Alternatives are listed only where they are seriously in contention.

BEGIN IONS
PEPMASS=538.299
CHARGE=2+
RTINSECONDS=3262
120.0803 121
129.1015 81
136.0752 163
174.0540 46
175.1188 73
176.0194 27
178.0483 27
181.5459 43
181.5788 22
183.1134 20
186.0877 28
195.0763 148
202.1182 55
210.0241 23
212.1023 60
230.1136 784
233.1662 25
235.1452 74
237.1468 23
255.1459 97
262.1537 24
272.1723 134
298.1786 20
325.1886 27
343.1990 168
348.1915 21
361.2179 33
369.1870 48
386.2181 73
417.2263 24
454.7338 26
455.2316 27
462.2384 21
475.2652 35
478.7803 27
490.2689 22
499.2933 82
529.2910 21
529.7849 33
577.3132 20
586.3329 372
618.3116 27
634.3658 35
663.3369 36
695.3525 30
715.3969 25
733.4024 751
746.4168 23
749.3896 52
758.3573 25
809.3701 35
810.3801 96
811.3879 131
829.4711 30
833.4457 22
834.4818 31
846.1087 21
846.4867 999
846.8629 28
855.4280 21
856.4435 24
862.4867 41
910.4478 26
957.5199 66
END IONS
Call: TQLFSLNPR [almost certain, 99%]
Mods: none | Chemical formula: C48H78N14O14 | Monoisotopic mass: 1074.5822 Da | Matched intensity: 69% | Backbone bonds with an ion: 6 of 8 | Measured neutral mass: 1074.583 Da | Residues whose order the peaks leave open: T1-Q2, S5-L6
Peak identities:
- 120.0803: F immonium
- 175.1188: y1
- 202.1182: a2
- 212.1023: b2-18
- 230.1136: b2
- 255.1459: y2-17
- 272.1723: y2
- 325.1886: b3-18
- 343.1990: b3
- 348.1915: LFS internal
- 369.1870: y3-17
- 386.2181: y3
- 462.2384: FSLN internal
- 490.2689: b4
- 529.2910: p-18^2+
- 529.7849: p-17^2+
- 586.3329: y5
- 715.3969: y6-18
- 733.4024: y6
- 846.4867: y7
- 957.5199: y8-17

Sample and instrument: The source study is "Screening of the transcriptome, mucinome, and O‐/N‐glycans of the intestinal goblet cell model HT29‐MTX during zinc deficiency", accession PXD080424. The sample was prepared from Homo sapiens. Cleavage enzyme: trypsin. Instrument and fragmentation method: Orbitrap Eclipse, HCD.